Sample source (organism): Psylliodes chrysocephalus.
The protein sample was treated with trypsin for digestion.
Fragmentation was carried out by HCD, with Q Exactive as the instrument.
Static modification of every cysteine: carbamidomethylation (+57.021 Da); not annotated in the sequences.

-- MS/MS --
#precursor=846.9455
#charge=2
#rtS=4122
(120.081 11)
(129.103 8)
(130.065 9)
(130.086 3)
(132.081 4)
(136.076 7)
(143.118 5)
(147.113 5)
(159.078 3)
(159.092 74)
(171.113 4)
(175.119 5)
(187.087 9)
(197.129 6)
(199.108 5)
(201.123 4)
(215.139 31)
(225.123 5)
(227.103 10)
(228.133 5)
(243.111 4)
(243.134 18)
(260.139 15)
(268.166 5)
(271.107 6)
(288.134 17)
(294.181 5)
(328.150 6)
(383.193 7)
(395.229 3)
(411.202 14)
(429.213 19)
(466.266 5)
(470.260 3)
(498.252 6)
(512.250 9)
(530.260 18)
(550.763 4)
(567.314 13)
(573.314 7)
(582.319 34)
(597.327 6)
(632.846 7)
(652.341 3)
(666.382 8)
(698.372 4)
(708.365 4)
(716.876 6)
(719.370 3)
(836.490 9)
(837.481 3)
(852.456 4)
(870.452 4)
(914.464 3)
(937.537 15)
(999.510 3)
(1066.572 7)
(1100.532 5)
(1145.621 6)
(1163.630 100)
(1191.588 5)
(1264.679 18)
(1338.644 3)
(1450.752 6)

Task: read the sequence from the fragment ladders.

The uncharged mass of the precursor at m/z 846.9455 (2+) is 1691.876 Da.

y series, C-terminal residue first, counted from water plus a proton (19.018):
y1 147.113: +128.095 = K
y2 294.181: +147.068 = F
y3 395.229: +101.048 = T
y4 466.266: +71.037 = A
y5 567.314: +101.048 = T
y6 666.382: +99.068 = V
y8 836.490: +170.108 = a gap that may be A + V, or G + L/I (this step gives no order)
y9 937.537: +101.047 = T
y10 1066.572: +129.035 = E
y11 1163.630: +97.058 = P
y12 1264.679: +101.049 = T
y13 1450.752: +186.073 = W
Between the last y ion and the whole peptide (MH+): 242.13 = a gap that may be E + L/I, or K + N (this step gives no order)

The b-ion series, read from the N-terminus, with a start of 1.007 (one proton):
b2 243.134: +242.127 = a gap that may be E + L/I, or K + N (this step gives no order)
b3 429.213: +186.079 = W
b4 530.260: +101.047 = T

Putting the steps together: [242.127]WTPET[170.108]VTATFK. This is not a full sequence.

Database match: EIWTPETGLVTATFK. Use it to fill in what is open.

242.127 Da is EI, whose residues add up to 242.127.
170.108 Da is GL, whose residues add up to 170.106.
The whole peptide comes to 1691.877 Da, against 1691.876 measured.

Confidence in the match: 0.99
Ion assignments: y11 1163.630 | imm W 159.092 | y11^2 582.319 | a2 215.139 | b3 429.213 | b4 530.260 | b2 243.134 | y12 1264.679 | int WT 288.134 | y9 937.537 | int WT-CO 260.139 | b3-H2O 411.202 | y5 567.314 | imm F 120.081 | int PE 227.103 | y8 836.490 | b4-H2O 512.250 | y1-H2O 129.103 | y6 666.382 | y10 1066.572 | y12^2 632.846 | y11-H2O^2 573.314 | y13 1450.752 | int PETGL 498.252 | int PETGLV 597.327 | y13-H2O^2 716.876 | int TPE 328.150 | y11-H2O 1145.621 | int TP 199.108 | y4 466.266 | y1 147.113 | b2-H2O 225.123 | y2 294.181 | int GL-CO 143.118 | int GL 171.113 | int VT 201.123 | y1-NH3 130.086 | y3 395.229 | int TG 159.078